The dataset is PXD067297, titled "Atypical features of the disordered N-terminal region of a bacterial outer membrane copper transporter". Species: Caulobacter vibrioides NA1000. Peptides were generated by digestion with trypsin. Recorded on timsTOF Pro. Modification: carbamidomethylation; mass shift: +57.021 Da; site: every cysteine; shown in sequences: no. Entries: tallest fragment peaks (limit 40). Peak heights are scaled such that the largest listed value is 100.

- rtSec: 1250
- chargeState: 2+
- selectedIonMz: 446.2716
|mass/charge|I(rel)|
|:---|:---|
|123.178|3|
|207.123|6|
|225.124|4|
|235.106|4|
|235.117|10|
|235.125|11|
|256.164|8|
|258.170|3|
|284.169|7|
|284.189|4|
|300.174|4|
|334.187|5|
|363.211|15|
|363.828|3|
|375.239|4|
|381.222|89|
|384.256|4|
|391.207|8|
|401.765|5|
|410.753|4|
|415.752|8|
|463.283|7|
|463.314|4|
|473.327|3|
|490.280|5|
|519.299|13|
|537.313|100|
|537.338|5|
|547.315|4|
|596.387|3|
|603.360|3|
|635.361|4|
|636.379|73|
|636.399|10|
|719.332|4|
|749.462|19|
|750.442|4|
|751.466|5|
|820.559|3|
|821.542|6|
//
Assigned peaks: y2 at 284.169 | y3 at 381.222 | y5 at 537.313 | y6 at 636.379 | y7 at 749.462 | y7++ at 375.239 | y8++ at 410.753 | b3 at 256.164 | y3-H2O at 363.211 | PH-CO internal at 207.123 | PH internal at 235.117 | VPH internal at 334.187 | GVPH internal at 391.207
Putative peptide: AALVGVPHK
Conf.: secure, 99%
Alternative assignments: none close
PTMs: none
Elemental formula: C41H70N12O10
Error: -5.8 ppm
Explained intensity: 72%
Bonds covered: 6 of 8
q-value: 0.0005
Specificity: one end was not made by the enzyme
Order not fixed by the main ion series: G5-V6, H8-K9